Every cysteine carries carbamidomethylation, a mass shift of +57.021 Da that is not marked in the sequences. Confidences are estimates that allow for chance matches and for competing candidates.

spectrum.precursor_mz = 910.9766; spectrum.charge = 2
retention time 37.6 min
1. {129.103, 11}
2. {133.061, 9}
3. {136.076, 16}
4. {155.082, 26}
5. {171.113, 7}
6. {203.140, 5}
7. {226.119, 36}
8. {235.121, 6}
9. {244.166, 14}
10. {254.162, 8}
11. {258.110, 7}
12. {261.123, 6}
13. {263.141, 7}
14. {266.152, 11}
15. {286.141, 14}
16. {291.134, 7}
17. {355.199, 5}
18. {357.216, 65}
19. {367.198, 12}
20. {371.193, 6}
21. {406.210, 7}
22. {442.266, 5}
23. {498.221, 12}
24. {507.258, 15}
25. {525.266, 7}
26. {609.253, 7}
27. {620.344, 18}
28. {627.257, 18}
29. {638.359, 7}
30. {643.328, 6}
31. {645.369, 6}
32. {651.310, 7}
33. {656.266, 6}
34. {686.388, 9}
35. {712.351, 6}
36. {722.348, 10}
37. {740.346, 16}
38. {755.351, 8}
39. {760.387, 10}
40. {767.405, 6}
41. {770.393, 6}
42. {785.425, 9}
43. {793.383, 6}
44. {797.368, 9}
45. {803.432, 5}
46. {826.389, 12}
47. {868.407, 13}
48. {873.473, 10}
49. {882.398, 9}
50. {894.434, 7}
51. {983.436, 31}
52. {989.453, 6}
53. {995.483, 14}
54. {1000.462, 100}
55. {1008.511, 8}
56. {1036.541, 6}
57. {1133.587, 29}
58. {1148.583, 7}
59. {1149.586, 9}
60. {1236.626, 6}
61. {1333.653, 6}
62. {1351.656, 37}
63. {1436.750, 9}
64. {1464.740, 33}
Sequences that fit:
  VADALTTAAGHLDDLPGAL 90%
Mods: none
Chemical formula: C79H129N21O28
Calculated mass: 1819.9316 Da
Error: +3.9 ppm
Explained intensity: 29%
Measured neutral mass: 1819.939 Da
Cleavage: one end was not made by the enzyme
Peak identities: 203.14 y2; 357.22 y4; 1149.59 y12; 171.11 b2; 286.14 b3; 1008.51 b11; 1236.63 b13; 1351.66 b14; 1464.74 b15; 1333.65 b14-H2O; 1436.75 a15; 226.12 internal PGA; 258.11 internal ADA; 371.19 internal ADAL

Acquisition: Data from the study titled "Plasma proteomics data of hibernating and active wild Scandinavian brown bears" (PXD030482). The origin of the sample is Ursus arctos arctos. Sample conditions: material: blood plasma (EDTA); extract: 50K MWCO filter permeate. The peptides come from proteins digested with trypsin. The instrument was Q Exactive HF, and the fragmentation method was HCD.